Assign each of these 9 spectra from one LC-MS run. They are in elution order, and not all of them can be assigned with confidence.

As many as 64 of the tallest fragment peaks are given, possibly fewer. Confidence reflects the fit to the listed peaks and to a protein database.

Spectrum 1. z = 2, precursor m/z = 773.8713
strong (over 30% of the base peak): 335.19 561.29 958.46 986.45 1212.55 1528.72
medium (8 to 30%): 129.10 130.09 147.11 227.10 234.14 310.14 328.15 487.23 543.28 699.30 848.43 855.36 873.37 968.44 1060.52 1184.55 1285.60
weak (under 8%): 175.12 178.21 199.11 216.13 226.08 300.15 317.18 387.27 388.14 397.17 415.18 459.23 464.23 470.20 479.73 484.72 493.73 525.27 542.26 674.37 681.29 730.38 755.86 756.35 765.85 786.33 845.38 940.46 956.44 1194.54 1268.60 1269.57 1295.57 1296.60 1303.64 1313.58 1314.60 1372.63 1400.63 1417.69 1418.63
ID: ENSRPDSSLPETSK
ID confidence: almost certain
Alternative assignments: -
Calculated mass: 1545.7271 Da
Share of listed intensity explained: 85%
Fragment ions: 147.11 y1; 234.14 y2; 335.19 y3; 464.23 y4; 561.29 y5; 674.37 y6; 848.43 y8; 1060.52 y10; 1303.64 y12; 1417.69 y13; 487.23 b4; 699.30 b6; 786.33 b7; 873.37 b8; 986.45 b9; 493.73 b9^2; 542.26 b10^2; 1212.55 b11; 1400.63 b13; 129.10 y1-H2O; 130.09 y1-NH3; 216.13 y2-H2O; 317.18 y3-H2O; 543.28 y5-H2O; 226.08 b2-H2O; 470.20 b4-NH3; 681.29 b6-H2O; 855.36 b8-H2O; 968.44 b9-H2O; 484.72 b9-H2O^2; 1194.54 b11-H2O; 1295.57 b12-H2O; 459.23 a4; 845.38 a8; 958.46 a9; 1184.55 a11; 1372.63 a13; 199.11 int(PE-CO); 227.10 int(PE); 310.14 int(PET-H2O); 328.15 int(PET); 415.18 int(PETS)

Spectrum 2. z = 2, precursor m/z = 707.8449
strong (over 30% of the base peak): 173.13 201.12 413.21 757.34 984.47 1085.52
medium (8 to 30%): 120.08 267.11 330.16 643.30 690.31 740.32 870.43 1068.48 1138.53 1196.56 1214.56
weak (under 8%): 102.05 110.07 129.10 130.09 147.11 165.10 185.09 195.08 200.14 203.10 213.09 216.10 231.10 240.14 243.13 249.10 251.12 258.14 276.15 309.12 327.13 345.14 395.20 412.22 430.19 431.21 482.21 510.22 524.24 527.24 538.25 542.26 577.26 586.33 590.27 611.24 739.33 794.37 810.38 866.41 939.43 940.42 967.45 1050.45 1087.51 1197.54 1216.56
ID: SLETNINTEHEK
ID confidence: almost certain
Alternative assignments: -
Calculated mass: 1413.6736 Da
Share of listed intensity explained: 79%
Fragment ions: 147.11 y1; 276.15 y2; 413.21 y3; 542.26 y4; 643.30 y5; 757.34 y6; 870.43 y7; 984.47 y8; 1085.52 y9; 1214.56 y10; 201.12 b2; 330.16 b3; 431.21 b4; 129.10 y1-H2O; 130.09 y1-NH3; 258.14 y2-H2O; 395.20 y3-H2O; 524.24 y4-H2O; 739.33 y6-H2O; 740.32 y6-NH3; 967.45 y8-NH3; 1197.54 y10-NH3; 527.24 b5-H2O; 173.13 a2; 203.10 int(ET-CO); 213.09 int(ET-H2O); 216.10 int(TN); 231.10 int(ET); 243.13 int(LE); 249.10 int(EH-H2O); 267.11 int(EH); 327.13 int(ETN-H2O); 345.14 int(ETN); 102.05 imm(E); 110.07 imm(H)

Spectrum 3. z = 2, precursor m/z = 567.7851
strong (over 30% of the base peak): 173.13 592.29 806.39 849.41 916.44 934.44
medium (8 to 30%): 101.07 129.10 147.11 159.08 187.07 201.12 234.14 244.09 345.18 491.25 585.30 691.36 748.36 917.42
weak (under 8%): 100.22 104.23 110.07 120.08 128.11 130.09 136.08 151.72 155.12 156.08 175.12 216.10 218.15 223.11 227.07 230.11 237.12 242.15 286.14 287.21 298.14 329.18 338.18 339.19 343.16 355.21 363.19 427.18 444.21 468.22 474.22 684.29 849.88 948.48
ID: no peptide assigned

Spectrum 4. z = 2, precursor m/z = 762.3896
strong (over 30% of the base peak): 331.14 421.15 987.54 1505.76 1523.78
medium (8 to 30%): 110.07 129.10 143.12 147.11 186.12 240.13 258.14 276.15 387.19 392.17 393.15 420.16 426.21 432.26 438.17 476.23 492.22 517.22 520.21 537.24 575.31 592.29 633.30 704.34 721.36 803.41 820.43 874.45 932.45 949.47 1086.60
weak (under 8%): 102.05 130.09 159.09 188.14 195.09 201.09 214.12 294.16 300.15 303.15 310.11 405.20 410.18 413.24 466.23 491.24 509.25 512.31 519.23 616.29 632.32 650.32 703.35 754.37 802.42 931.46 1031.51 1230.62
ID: QDGHVLAVEVAEEK
ID confidence: almost certain
Alternative assignments: -
Calculated mass: 1522.7627 Da
Share of listed intensity explained: 60%
Fragment ions: 147.11 y1; 276.15 y2; 405.20 y3; 476.23 y4; 575.31 y5; 704.34 y6; 803.41 y7; 874.45 y8; 987.54 y9; 1086.60 y10; 438.17 b4; 537.24 b5; 650.32 b6; 721.36 b7; 820.43 b8; 949.47 b9; 129.10 y1-H2O; 130.09 y1-NH3; 258.14 y2-H2O; 387.19 y3-H2O; 420.16 b4-H2O; 421.15 b4-NH3; 519.23 b5-H2O; 520.21 b5-NH3; 632.32 b6-H2O; 633.30 b6-NH3; 703.35 b7-H2O; 802.42 b8-H2O; 931.46 b9-H2O; 932.45 b9-NH3; 466.23 b9-H2O^2; 1031.51 b10-NH3; 1230.62 b12-H2O; 410.18 a4; 509.25 a5; 195.09 int(GH); 201.09 int(AE); 294.16 int(GHV); 300.15 int(AVE); 310.11 int(DGH); 413.24 int(LAVE); 102.05 imm(E); 110.07 imm(H)

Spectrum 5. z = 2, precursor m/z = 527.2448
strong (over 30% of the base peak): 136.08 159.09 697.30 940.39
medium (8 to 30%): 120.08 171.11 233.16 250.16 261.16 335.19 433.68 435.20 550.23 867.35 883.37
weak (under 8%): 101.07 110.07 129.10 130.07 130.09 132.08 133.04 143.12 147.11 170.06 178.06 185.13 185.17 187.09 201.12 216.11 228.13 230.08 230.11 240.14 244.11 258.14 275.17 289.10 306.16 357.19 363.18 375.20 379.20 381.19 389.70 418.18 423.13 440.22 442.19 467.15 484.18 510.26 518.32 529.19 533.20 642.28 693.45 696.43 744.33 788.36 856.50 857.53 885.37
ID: LGWFDC[Carbamidomethyl]QK
ID confidence: almost certain
Alternative assignments: -
Calculated mass: 1052.4750 Da
Share of listed intensity explained: 54%
Fragment ions: 147.11 y1; 275.17 y2; 435.20 y3; 550.23 y4; 697.30 y5; 883.37 y6; 442.19 y6^2; 940.39 y7; 171.11 b2; 357.19 b3; 129.10 y1-H2O; 130.09 y1-NH3; 258.14 y2-NH3; 418.18 y3-NH3; 533.20 y4-NH3; 433.68 y6-NH3^2; 143.12 a2; 216.11 int(GW-CO); 244.11 int(GW); 289.10 int(C[Carbamidomethyl]Q); 423.13 int(FDC[Carbamidomethyl]); 101.07 imm(Q); 120.08 imm(F); 133.04 imm(C(cam)); 159.09 imm(W)

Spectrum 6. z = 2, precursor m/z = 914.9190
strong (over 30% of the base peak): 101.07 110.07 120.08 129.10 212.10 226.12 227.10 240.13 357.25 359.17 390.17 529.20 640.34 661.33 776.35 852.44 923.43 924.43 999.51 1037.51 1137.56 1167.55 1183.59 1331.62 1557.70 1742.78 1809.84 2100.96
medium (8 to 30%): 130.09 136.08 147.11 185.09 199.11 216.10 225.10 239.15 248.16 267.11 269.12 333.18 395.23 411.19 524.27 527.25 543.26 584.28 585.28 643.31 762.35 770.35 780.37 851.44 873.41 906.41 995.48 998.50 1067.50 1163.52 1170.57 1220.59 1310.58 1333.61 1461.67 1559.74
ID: HSFFSGVNWQDVYDK
ID confidence: highly likely
Alternative assignments: -
Calculated mass: 1827.8216 Da
Share of listed intensity explained: 16%
Fragment ions: 147.11 y1; 524.27 y4; 1310.58 y11; 225.10 b2; 762.35 b7; 129.10 y1-H2O; 130.09 y1-NH3; 906.41 prec-NH3^2; 101.07 imm(Q); 110.07 imm(H); 120.08 imm(F); 136.08 imm(Y)

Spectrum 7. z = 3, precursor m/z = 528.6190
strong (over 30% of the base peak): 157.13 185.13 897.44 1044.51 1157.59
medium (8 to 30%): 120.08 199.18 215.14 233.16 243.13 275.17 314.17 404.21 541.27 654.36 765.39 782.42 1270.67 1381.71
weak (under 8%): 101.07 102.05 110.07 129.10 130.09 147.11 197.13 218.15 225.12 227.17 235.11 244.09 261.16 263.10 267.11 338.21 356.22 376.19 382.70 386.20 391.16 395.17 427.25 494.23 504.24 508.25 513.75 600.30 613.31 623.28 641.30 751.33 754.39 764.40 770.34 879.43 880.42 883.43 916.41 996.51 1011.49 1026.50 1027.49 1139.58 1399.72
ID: unknown

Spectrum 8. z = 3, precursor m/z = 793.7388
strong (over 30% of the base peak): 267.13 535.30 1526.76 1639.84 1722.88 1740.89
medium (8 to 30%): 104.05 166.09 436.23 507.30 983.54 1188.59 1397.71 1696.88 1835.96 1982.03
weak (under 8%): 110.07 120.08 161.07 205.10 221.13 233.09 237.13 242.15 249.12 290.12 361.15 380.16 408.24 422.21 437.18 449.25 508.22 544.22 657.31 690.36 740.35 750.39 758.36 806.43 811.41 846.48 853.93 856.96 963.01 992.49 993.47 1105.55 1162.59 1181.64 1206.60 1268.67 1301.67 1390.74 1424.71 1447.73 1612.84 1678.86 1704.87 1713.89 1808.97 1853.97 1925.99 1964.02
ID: none found

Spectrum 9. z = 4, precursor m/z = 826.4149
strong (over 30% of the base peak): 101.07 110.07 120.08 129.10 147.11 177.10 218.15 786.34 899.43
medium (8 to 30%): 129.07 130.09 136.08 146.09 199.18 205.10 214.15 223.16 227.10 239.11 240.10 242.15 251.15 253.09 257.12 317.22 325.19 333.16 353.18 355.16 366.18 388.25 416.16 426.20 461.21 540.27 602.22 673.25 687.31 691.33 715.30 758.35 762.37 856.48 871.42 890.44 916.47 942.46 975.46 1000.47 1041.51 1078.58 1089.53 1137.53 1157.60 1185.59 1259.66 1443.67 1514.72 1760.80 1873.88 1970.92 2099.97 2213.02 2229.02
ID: unknown

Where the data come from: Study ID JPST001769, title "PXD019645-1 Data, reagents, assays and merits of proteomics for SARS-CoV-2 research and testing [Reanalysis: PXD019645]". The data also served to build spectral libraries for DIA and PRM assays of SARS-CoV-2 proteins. The sample was digested using trypsin. Acquired on Orbitrap Fusion Lumos.